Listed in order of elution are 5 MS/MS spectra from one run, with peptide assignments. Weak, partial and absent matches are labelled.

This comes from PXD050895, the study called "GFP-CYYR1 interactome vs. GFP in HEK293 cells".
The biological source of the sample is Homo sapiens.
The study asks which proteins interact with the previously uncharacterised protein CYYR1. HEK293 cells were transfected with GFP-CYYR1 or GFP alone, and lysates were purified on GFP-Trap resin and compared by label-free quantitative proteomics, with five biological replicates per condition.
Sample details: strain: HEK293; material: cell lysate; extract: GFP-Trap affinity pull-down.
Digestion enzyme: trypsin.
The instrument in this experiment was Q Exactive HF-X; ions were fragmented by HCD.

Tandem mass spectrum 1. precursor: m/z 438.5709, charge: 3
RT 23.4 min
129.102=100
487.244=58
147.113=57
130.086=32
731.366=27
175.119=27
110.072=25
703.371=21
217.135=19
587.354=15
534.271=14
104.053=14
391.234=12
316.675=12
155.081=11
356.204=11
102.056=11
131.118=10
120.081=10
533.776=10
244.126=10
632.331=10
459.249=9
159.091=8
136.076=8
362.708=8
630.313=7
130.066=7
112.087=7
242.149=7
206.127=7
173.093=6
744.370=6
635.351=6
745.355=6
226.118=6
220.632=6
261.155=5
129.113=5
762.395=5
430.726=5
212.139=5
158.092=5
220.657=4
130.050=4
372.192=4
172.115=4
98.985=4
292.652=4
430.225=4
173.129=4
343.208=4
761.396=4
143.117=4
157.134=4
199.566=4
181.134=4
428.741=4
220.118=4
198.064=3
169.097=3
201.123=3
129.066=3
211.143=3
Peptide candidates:
  TKQTMHGILER [fairly confident]
Theoretical neutral mass: 1312.6922 Da; Mass error: -1.0 ppm; Intensity explained: 21%; Protein match: Fructose-2,6-bisphosphatase TIGAR (TIGAR, Q9NQ88)
Peak identities: E immonium at 102.056 | M immonium at 104.053 | H immonium at 110.072 | R-NH3 immonium at 112.087 | R immonium at 129.113 | y1-NH3 at 158.092 | y1 at 175.119 | b2-H2O at 212.139 | y6^2+ at 362.708 | b4 at 459.249 | y9-H2O^2+ at 533.776 | y9-NH3^2+ at 534.271 | y5 at 587.354
Probably co-isolated: RQAMPFK [z=2] - y1 at 147.113 | b3 at 356.204 | y3 at 391.234 | b4 at 487.244 | b6 at 731.366

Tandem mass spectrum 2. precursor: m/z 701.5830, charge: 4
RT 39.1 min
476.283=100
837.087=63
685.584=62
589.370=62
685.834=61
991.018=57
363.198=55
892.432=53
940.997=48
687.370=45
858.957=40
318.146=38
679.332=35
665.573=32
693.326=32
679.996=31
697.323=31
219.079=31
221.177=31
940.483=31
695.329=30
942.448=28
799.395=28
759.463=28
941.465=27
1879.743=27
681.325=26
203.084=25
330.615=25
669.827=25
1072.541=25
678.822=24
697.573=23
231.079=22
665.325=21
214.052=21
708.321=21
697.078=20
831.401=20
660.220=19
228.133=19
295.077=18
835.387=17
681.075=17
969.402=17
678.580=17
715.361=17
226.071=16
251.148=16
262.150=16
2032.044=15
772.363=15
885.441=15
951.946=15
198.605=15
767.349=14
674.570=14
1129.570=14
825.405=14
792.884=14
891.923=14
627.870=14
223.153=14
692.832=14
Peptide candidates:
  M[+15.9949]M[+15.9949]NGGHYTYSENRVEKDGLILTSR [fairly confident]
Theoretical neutral mass: 2802.3065 Da; Mass error: -1.3 ppm; Intensity explained: 43%; Protein match: Parkinson disease protein 7 (PARK7, Q99497)
Peak identities: b2-CH4SO at 231.079 | y2 at 262.150 | b2 at 295.077 | b6^2+ at 330.615 | y3 at 363.198 | y4 at 476.283 | y5 at 589.370 | b6 at 660.220 | parent-CH4SO^4+ at 685.584 | parent-CH4SO^4+ M+1 at 685.834 | parent-H2O^4+ at 697.078 | parent-NH3^4+ at 697.323 | parent-NH3^4+ M+1 at 697.573 | y18^3+ at 715.361 | y7 at 759.463 | y22^3+ at 837.087 | y15^2+ at 858.957 | y16^2+ at 940.483 | y17^2+ at 991.018 | y18^2+ at 1072.541

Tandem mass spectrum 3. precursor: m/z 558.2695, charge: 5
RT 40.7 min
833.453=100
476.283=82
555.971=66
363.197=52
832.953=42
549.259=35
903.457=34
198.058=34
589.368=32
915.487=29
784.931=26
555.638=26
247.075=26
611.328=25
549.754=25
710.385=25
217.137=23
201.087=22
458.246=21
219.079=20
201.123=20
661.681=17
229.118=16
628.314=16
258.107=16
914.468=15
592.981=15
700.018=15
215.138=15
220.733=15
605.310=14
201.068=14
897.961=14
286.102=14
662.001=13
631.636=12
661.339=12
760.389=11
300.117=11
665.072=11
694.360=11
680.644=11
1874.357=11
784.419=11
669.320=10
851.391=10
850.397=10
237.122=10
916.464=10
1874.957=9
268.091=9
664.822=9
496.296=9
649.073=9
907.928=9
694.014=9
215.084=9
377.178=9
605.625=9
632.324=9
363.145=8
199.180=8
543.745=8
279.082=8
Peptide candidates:
  MM[+15.9949]NGGHYTYSENRVEKDGLILTSR [tentative]
  M[+15.9949]MNGGHYTYSENRVEKDGLILTSR [doubtful]
Localization is not certain.
Peak identities, taking the likeliest candidate: b2-CH4SO at 215.084 | b2 at 279.082 | y3 at 363.197 | y4 at 476.283 | y5 at 589.368

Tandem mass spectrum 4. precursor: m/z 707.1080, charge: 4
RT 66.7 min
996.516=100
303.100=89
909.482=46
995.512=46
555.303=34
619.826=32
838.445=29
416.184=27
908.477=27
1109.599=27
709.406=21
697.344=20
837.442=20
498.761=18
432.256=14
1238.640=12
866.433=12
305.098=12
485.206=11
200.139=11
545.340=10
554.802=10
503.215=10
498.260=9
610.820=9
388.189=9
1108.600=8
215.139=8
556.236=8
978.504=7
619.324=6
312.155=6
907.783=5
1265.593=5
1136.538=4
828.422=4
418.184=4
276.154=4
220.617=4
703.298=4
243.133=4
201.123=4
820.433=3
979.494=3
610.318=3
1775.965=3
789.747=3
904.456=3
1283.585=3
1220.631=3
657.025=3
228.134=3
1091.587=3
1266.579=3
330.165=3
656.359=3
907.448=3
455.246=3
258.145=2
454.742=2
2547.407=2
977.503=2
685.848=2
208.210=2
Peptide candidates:
  SAEPLSKPWLEDDDSLLPAEIEDKK [tentative]
Peak identities: b5 at 498.260 | b9^2+ at 498.761 | b10^2+ at 555.303 | b11-H2O^2+ at 610.820 | b11^2+ at 619.826 | internal PLSKPW at 709.406 | b9-H2O at 978.504 | b9-NH3 at 979.494 | b9 at 996.516 | b10-H2O at 1091.587 | b10 at 1109.599 | b11-H2O at 1220.631 | b11 at 1238.640

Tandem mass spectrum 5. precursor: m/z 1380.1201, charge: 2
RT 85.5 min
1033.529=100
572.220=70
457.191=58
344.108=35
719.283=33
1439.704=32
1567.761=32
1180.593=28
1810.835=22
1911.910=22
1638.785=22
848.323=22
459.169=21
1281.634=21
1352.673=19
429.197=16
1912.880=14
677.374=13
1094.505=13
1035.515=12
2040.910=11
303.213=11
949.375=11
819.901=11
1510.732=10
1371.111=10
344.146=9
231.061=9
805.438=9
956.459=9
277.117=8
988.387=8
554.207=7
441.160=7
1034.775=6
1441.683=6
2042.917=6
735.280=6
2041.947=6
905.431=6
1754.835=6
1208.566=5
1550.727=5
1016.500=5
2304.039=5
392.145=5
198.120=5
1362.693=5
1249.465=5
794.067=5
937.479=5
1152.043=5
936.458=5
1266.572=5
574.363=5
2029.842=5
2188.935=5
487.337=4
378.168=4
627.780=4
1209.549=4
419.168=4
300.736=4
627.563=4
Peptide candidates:
  [+42.0106]-ADDLDFETGDAGASATFPMQCSALRK [confident]
Theoretical neutral mass: 2758.2214 Da; Mass error: +1.5 ppm; Intensity explained: 83%
Peak identities: internal DD at 231.061 | internal FE at 277.117 | y2 at 303.213 | b3 at 344.108 | internal DFE at 392.145 | a4 at 429.197 | b4 at 457.191 | internal DDLD at 459.169 | y4 at 487.337 | b5-H2O at 554.207 | b5 at 572.220 | y5 at 574.363 | y6 at 677.374 | b6 at 719.283 | y7 at 805.438 | y16^2+ at 819.901 | b7 at 848.323 | y8 at 936.458 | b8 at 949.375 | y19^2+ at 956.459 | b9-H2O at 988.387 | y9-NH3 at 1016.500 | y9 at 1033.529 | y21^2+ at 1094.505 | y22^2+ at 1152.043 | y10 at 1180.593 | y23^2+ at 1208.566 | b12 at 1249.465 | y11 at 1281.634 | y12 at 1352.673 | parent-H2O^2+ at 1371.111 | y13 at 1439.704 | y14 at 1510.732 | y15-NH3 at 1550.727 | y15 at 1567.761 | y16 at 1638.785 | y18 at 1810.835 | y19 at 1911.910 | y20 at 2040.910